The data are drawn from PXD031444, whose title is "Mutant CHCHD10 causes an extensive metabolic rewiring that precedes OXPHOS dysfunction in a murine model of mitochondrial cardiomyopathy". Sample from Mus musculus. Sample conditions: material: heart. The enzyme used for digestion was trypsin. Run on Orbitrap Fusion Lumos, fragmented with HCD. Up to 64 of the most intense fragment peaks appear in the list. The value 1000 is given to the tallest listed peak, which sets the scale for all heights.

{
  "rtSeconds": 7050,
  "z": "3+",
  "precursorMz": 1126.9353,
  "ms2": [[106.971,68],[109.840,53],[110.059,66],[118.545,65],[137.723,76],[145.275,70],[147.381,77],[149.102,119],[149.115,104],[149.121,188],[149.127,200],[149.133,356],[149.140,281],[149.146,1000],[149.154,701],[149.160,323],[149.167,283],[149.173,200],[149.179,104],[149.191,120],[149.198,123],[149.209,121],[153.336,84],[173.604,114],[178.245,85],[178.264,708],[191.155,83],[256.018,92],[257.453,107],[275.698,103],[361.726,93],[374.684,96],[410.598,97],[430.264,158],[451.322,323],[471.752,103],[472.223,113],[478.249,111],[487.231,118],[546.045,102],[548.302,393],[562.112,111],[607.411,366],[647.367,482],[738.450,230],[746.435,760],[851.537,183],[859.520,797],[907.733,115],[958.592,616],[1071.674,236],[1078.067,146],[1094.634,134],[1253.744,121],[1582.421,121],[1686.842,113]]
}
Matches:
  (tmtpro)-AGDVVLVIPFQNPEEQDEGWLMGVK(tmtpro), probability 0.99
Mass error: +0.4 ppm
Intensity explained: 39%
Cleavages seen: 12 of 24
Protein's organism: Mus musculus
Measured neutral mass: 3377.784 Da
Order not shown by the fragments: A1-D3, P9-E18, G19-W20
Peak assignments:
y2++: 275.698
y1: 451.322
int PFQN: 487.231
b3: 548.302
y3: 607.411
b4: 647.367
y4: 738.450
b5: 746.435
y5: 851.537
b6: 859.520
b7: 958.592
b8: 1071.674
y7: 1094.634